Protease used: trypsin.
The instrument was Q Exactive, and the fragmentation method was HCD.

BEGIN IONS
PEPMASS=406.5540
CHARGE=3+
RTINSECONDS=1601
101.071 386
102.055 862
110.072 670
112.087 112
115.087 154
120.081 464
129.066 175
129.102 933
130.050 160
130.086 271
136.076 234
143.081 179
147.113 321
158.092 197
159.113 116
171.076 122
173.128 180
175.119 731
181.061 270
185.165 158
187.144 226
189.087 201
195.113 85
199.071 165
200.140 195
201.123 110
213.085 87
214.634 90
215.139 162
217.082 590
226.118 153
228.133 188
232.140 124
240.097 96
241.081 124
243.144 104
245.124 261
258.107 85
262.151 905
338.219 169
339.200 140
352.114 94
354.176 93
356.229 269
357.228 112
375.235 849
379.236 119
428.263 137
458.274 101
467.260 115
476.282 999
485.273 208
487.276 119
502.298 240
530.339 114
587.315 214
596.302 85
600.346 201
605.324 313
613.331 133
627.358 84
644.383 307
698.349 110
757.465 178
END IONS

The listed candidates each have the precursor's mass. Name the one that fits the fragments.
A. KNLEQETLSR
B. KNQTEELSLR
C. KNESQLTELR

The answer is A. Matched b and y fragment ions: 9 for A, 3 for B and 2 for C.

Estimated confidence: 0.99
Assignments: {"175.119": "y1", "262.151": "y2", "375.235": "y3", "476.282": "y4", "605.324": "y5", "243.144": "b2", "356.229": "b3", "485.273": "b4", "613.331": "b5", "158.092": "y1-NH3", "245.124": "y2-NH3", "357.228": "y3-H2O", "458.274": "y4-H2O", "587.315": "y5-H2O", "226.118": "b2-NH3", "338.219": "b3-H2O", "339.200": "b3-NH3", "467.260": "b4-H2O", "596.302": "b5-NH3", "101.071": "Imm-Q", "102.055": "Imm-E", "112.087": "Imm-R-NH3"}